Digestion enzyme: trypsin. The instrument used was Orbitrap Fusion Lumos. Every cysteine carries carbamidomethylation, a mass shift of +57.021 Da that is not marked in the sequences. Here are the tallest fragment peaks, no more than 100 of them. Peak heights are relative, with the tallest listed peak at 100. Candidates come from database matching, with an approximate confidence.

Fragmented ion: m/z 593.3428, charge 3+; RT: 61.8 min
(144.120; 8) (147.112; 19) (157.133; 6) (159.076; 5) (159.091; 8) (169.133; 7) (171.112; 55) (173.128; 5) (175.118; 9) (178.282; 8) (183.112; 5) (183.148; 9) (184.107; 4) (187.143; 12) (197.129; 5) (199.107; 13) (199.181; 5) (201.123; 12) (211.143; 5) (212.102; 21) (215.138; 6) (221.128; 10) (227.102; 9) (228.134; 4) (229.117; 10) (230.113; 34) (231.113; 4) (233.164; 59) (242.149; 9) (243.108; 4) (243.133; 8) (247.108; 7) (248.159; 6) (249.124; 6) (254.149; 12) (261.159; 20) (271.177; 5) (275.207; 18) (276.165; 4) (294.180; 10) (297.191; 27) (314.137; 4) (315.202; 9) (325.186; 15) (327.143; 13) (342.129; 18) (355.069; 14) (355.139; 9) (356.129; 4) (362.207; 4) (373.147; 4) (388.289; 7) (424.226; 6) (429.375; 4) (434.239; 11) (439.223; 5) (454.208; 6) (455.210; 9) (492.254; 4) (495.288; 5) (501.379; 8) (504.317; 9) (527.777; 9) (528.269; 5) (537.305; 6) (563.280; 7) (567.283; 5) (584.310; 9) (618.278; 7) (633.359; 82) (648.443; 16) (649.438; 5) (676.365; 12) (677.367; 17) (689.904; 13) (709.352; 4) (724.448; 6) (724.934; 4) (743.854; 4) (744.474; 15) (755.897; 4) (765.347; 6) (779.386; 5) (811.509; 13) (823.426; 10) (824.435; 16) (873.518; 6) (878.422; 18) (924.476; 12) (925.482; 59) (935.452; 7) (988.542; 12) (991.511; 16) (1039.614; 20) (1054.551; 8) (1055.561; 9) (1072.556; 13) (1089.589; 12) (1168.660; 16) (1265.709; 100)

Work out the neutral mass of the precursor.
From (m/z − 1.00728) × 3 we get 1777.007 Da.

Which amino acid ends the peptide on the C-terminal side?
K = lysine.

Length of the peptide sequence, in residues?
16 amino acid residues.

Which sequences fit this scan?
GLAGTLPEDLYFLIKK
Assignment confidence: high, 99%

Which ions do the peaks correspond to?
y1 = 147.112 | b2 = 171.112 | int. AGT-H2O = 212.102 | int. AGT = 230.113 | b3 = 242.149 | y2 = 275.207 | int. PED = 342.129 | y3 = 388.289 | int. LPED = 455.210 | b6-H2O = 495.288 | y4 = 501.379 | int. LYFL = 537.305 | int. PEDLY = 618.278 | y10²⁺ = 633.359 | y5 = 648.443 | y11²⁺ = 689.904 | int. PEDLYF = 765.347 | y6 = 811.509 | y8 = 1039.614 | y9 = 1168.660 | y10 = 1265.709

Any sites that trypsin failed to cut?
1, C-terminal to K15.

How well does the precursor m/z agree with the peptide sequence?
The calculated m/z equals 593.3415; accordingly, the error equals +2.2 ppm.